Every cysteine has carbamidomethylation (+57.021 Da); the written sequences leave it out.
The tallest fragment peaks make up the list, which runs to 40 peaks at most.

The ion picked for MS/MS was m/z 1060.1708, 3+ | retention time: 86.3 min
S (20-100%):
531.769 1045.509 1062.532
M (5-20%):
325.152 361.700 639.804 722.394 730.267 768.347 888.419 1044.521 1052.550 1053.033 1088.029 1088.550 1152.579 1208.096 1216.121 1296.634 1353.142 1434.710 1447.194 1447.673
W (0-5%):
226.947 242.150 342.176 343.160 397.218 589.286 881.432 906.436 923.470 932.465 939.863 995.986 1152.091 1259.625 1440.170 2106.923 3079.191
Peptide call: GNLGMNCQQALQTLIQETDPGADYRIDR as its M+1 isotope
Conf.: uncertain, 55%
Other possibilities: GNLGMNCQQALQ(+0.98)TLIQETDPGADYRIDR - outside chance, 15%; GN(+0.98)LGMNCQQALQTLIQETDPGADYRIDR - outside chance, 15%; GNLGMNCQQALQTLIQ(+0.98)ETDPGADYRIDR - outside chance, 5%
Source protein: Golgi apparatus protein 1 (GLG1, Q92896)
Species: Homo sapiens
Observed mass: 3177.491 Da (M+1 peak)
Matched peaks (first sequence):
* 242.150 = internal-LQ
* 325.152 = b4-17
* 342.176 = b4
* 361.700 = y5^2
* 531.769 = y9^2
* 589.286 = y10^2
* 639.804 = y11^2
* 722.394 = y5
* 730.267 = b7-17
* 768.347 = y13^2
* 881.432 = y15^2
* 923.470 = y16-17^2
* 995.986 = y17^2
* 1044.521 = y9-18
* 1045.509 = y9-17
* 1052.550 = y18^2
* 1062.532 = y9
* 1152.091 = y20^2
* 1216.121 = y21^2
* 1353.142 = y23^2
* 1447.194 = y25^2

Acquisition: Sample origin: Homo sapiens. Sample conditions: clinical group: rheumatoid arthritis; material: CD4+ T cells; method: LC-MS/MS Q Exactive. Enzymatic digestion was performed using trypsin. The spectra were recorded with HCD fragmentation.